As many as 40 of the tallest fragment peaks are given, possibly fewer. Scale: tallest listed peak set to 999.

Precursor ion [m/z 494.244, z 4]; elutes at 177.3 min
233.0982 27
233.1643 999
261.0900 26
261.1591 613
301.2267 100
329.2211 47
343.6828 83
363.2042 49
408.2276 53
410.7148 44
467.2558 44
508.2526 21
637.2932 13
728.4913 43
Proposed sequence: RMPHNLALMAAMEGFER
Confidence: 90%
Runners-up: -
Chemical formula: C84H136N26O23S3
Bonds covered: 4 of 16
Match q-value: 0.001
Observed mass: 1972.947 Da
Stretches of unproven order: R1-A7, M9-M12, G14-R17
Peak identities: b7++ 410.7148, b8++ 467.2558, y4 508.2526, y5 637.2932

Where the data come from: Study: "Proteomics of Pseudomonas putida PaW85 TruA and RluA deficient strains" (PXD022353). The sample was prepared from Pseudomonas putida KT2440. Experimental condition: strain: PaW85 (KT2440 isogenic); material: whole cells; genotype: truA deletion; medium: M9 glucose + casamino acids; time: mid-log phase. The proteins were cleaved with trypsin. Spectra were acquired on LTQ Orbitrap XL.